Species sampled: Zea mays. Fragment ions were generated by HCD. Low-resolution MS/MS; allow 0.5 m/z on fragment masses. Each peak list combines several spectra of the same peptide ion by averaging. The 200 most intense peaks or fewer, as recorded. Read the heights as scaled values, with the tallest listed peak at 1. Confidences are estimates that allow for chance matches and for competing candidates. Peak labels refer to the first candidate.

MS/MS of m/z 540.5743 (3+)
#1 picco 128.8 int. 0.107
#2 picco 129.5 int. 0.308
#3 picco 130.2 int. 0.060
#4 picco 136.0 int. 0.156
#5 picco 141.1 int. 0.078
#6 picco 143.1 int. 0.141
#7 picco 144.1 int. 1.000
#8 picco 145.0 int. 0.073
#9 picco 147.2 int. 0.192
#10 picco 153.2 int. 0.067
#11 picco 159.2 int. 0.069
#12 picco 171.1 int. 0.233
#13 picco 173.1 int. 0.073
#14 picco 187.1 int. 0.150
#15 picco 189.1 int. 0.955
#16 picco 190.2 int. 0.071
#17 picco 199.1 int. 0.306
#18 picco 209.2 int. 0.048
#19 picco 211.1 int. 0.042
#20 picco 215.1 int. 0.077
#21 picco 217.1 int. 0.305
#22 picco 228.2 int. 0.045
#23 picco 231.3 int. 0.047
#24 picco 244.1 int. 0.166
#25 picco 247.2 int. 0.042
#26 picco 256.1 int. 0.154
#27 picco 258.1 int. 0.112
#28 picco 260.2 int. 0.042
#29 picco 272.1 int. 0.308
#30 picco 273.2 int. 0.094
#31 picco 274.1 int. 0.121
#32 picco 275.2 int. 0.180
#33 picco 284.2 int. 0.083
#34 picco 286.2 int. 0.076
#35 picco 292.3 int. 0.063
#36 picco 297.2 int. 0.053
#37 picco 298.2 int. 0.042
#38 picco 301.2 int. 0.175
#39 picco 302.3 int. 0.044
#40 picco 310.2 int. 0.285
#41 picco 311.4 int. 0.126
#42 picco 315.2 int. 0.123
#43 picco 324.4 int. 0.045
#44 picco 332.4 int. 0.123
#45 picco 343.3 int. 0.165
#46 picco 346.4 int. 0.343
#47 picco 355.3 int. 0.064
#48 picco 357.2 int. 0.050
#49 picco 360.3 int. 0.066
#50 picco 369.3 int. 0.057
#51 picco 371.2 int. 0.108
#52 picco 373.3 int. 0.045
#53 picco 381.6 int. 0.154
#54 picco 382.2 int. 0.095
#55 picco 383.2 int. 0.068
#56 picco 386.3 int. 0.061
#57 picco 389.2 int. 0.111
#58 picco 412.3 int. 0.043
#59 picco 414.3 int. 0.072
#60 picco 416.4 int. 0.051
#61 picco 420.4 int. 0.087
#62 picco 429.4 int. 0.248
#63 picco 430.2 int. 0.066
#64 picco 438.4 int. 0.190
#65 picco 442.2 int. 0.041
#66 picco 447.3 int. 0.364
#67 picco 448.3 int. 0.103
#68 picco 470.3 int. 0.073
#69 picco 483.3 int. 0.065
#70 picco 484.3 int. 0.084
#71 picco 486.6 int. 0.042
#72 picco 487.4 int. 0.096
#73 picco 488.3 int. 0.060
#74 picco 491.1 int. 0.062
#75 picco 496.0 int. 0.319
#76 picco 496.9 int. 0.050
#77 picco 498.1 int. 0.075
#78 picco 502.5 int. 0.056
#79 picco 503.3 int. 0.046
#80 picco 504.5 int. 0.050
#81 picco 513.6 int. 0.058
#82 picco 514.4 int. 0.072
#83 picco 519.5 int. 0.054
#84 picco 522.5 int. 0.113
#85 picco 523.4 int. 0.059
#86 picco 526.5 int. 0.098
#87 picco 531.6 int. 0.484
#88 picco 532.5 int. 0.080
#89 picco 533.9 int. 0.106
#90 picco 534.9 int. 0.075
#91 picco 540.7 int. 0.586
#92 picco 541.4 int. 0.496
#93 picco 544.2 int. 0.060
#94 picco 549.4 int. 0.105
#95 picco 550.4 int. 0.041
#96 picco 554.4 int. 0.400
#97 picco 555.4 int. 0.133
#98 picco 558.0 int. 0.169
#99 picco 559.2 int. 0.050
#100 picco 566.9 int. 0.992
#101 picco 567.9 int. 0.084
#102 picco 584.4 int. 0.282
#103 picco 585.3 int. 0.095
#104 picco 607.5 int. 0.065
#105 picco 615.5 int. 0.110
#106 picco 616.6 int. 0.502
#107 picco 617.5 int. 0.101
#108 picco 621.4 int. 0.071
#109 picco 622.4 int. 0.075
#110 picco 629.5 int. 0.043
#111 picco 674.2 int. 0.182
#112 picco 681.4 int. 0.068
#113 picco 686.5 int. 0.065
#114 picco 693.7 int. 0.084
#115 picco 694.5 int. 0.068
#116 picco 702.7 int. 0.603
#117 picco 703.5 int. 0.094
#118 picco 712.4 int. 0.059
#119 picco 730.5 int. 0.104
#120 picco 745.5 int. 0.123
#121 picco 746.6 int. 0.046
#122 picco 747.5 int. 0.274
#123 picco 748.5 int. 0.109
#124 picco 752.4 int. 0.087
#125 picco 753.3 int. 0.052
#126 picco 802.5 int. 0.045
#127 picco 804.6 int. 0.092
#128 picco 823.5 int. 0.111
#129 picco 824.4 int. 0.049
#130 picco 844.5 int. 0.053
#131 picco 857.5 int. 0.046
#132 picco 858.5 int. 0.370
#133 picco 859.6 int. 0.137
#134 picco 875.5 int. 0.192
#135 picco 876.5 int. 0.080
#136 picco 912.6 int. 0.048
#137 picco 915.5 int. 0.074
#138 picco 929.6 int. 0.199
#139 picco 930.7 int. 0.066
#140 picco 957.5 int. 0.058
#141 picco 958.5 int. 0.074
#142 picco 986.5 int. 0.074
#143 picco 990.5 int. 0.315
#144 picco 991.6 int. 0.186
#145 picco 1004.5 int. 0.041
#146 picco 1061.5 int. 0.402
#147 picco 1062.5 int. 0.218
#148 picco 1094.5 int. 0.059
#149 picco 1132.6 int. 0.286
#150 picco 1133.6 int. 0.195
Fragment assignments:
ion	m/z
y9^2	566.9
a2	189.1
y12^2	702.7
y10^2	616.6
y8^2	531.6
y8	1061.5
y3	447.3
y7^2	496.0
y7	990.5
b2-H2O	199.1
b2	217.1
y9	1132.6
y2	310.2
y4	584.4
y5	747.5
y8 isotope	1062.5
y9 isotope	1133.6
y6	875.5
y1	147.2
y6^2	438.4
y7 isotope	991.6
y11^2	674.2
imm Y	136.0
b8	745.5
b3	274.1
b4	389.2
y5 isotope	748.5
b4-H2O	371.2
y3 isotope	448.3
y4 isotope	585.3
y6 isotope	876.5
y2-H2O	292.3
y1-NH3	130.2
b8 isotope	746.6
Proposed sequence: DTGDVAADQYHHYK (prob. 99%)
Elemental formula: C70H98N20O25; Cleavages seen: 12 of 13